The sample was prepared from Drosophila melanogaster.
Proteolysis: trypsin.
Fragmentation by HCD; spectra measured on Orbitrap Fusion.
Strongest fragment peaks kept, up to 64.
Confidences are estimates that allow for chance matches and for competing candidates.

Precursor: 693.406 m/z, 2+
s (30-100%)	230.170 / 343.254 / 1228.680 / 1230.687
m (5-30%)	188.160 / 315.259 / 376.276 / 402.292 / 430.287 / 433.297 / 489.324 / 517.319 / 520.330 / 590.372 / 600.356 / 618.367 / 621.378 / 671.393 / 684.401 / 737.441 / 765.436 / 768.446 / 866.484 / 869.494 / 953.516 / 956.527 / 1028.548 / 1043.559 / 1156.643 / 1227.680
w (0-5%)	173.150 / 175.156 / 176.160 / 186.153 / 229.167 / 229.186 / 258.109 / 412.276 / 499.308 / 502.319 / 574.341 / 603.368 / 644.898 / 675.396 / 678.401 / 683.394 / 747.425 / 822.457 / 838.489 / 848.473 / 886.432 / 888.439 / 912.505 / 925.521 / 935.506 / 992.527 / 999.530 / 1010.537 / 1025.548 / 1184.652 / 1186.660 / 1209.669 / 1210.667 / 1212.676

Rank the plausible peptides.
[+229.1629]-LSSTFTSGK[+229.1629]
Match confidence: 99%

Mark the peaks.
230.17 [cleaved tag], 315.26 [a1], 343.25 [b1], 376.28 [y1], 402.29 [a2], 412.28 [b2-H2O], 430.29 [b2], 433.30 [y2], 489.32 [a3], 499.31 [b3-H2O], 502.32 [y3-H2O], 517.32 [b3], 520.33 [y3], 590.37 [a4], 600.36 [b4-H2O], 603.37 [y4-H2O], 618.37 [b4], 621.38 [y4], 684.40 [precursor-H2O++], 737.44 [a5], 747.43 [b5-H2O], 765.44 [b5], 768.45 [y5], 838.49 [a6], 848.47 [b6-H2O], 866.48 [b6], 869.49 [y6], 925.52 [a7], 935.51 [b7-H2O], 953.52 [b7], 956.53 [y7], 992.53 [b8-H2O], 1010.54 [b8], 1025.55 [y8-H2O], 1043.56 [y8]

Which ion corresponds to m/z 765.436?
The ion observed at m/z 765.436 is b5. It represents the first 5 residues (LSSTF), charge 1+.